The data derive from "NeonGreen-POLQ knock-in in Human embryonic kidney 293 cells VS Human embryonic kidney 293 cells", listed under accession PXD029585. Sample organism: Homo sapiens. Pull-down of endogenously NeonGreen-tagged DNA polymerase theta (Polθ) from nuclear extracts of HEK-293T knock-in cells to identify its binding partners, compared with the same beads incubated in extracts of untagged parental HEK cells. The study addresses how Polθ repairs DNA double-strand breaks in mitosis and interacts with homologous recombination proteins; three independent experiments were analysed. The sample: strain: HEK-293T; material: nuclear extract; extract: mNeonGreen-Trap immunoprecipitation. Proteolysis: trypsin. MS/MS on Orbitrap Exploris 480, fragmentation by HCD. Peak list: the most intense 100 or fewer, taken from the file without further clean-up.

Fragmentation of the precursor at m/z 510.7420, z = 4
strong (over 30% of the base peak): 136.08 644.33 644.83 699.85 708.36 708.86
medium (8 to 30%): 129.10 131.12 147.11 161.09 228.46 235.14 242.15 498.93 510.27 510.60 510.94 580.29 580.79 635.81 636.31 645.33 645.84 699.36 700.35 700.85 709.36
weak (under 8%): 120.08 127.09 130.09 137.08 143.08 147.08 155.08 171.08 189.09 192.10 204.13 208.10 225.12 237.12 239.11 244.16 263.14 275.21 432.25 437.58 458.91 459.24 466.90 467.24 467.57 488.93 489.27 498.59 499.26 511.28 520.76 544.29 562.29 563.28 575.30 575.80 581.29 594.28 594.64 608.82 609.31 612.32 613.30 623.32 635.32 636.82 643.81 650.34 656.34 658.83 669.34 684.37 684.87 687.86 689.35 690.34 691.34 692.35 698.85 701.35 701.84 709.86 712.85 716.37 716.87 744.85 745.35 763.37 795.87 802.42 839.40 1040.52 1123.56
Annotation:
147.11 → y1 +K
275.21 → y2 +K
802.42 → y6
1040.52 → y8 +TH
520.76 → y8 2+
594.28 → y9 2+ +M(+15.99)
643.81 → y10 2+ +V
744.85 → y12 2+ +SD
263.14 → b2 +VY
129.10 → y1-H2O
130.09 → y1-NH3
656.34 → y5-NH3
1123.56 → y9-CH4SO
712.85 → y12-CH4SO 2+
235.14 → a2
120.08 → imm(F)
136.08 → imm(Y)
137.08 → imm(Y) 13C
745.35 → y12 2+ 13C
Rank 1: VYTSTSDVM(+15.99)THENFHKK 99%
PTMs: oxidation on M9
Calculated mass: 2038.9418 Da
Error: -1.4 ppm
Matched intensity: 17%
Bonds covered: 8 of 16
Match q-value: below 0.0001
Protein's organism: Homo sapiens
Neutral mass: 2038.939 Da
Stretches of unproven order: V1-Y2, T3-T5, S6-D7, T10-H11, E12-H15